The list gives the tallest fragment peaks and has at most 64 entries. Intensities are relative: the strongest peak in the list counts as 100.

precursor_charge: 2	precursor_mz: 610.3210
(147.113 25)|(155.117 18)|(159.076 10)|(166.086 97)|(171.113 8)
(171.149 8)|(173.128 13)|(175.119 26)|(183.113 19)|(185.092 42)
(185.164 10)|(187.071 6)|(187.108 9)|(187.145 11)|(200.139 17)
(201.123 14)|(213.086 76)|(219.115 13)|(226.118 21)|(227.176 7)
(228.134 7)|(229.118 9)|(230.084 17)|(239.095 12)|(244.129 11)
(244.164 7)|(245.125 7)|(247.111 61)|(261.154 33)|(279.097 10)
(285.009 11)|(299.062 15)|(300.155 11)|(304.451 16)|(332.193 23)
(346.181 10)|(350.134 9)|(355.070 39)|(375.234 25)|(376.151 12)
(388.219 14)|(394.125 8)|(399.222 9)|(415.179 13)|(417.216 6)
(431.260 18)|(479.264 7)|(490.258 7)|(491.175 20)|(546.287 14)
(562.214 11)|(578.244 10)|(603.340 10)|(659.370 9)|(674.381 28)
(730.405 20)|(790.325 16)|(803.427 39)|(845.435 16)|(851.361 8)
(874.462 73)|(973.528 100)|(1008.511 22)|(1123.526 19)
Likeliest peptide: VM[Oxidation]VAEALDISR
ID confidence: 99%
Formula: C51H90N14O18S | Intensity explained: 34% | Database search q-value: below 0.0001 | Precursor neutral mass: 1218.627 Da | Order not shown by the fragments: V1-M2, I9-S10
Assigned peaks: 175.119 = y1+, 375.234 = y3+, 490.258 = y4+, 603.340 = y5+, 674.381 = y6+, 803.427 = y7+, 874.462 = y8+, 973.528 = y9+, 247.111 = b2+, 346.181 = b3+, 417.216 = b4+, 245.125 = y2-NH3+, 183.113 = b2-CH4SO+, 219.115 = a2+, 300.155 = int(VAE)

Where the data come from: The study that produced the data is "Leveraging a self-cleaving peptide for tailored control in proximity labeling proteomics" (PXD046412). The sample comes from Homo sapiens. The study tests a T2A self-cleaving peptide and a non-cleavable mutant as matched controls for TurboID proximity labeling, so that the protein of interest is present in both experimental and control setups. It is applied to find interactors of the glucocorticoid receptor and the SARS-CoV-2 nucleocapsid and NSP7 proteins in doxycycline-inducible human cells. Sample conditions: material: cells; extract: streptavidin pull-down of biotinylated proteins. Proteolysis: trypsin. Instrument | Q Exactive HF. These are deconvoluted peaks, so an ion of higher charge, the precursor included, can appear at its 1+ m/z.